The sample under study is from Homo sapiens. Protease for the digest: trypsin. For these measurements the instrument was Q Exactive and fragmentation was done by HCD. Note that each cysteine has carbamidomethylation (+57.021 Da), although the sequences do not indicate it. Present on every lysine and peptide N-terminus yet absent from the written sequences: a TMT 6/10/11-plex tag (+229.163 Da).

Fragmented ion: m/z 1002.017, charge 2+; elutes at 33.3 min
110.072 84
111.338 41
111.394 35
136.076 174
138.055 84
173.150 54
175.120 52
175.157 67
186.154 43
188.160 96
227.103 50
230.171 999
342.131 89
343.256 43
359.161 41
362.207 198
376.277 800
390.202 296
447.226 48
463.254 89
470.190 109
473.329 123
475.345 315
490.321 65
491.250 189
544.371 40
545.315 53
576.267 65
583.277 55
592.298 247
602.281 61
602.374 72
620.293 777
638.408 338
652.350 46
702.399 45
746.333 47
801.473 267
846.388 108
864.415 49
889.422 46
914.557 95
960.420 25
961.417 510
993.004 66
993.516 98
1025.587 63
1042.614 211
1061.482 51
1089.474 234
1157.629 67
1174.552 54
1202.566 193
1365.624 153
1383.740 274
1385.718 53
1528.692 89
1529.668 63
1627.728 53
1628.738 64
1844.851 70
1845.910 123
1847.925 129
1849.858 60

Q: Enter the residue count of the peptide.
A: It contains 12 residues.

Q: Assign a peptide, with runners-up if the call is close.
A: {"CTEPEDQLYYVK": 0.99}

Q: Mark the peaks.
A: [(136.076, "imm. Y"), (227.103, "int. EP"), (230.171, "intact tag"), (342.131, "int. PED"), (362.207, "a1"), (376.277, "y1"), (390.202, "b1"), (463.254, "a2"), (470.190, "int. PEDQ"), (475.345, "y2"), (491.250, "b2"), (583.277, "int. PEDQL"), (592.298, "a3"), (602.281, "b3-H2O"), (620.293, "b3"), (638.408, "y3"), (746.333, "int. PEDQLY"), (801.473, "y4"), (846.388, "b5"), (914.557, "y5"), (961.417, "b6"), (993.004, "precursor-H2O 2+"), (1025.587, "y6-NH3"), (1042.614, "y6"), (1061.482, "a7"), (1089.474, "b7"), (1202.566, "b8"), (1365.624, "b9"), (1383.740, "y9"), (1528.692, "b10")]

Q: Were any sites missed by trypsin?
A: The peptide contains none.

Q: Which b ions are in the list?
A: b1, b2, b3, b5, b6, b7, b8, b9 and b10.

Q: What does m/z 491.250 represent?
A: m/z 491.250: b2, the first 2 residues (CT), charge 1+.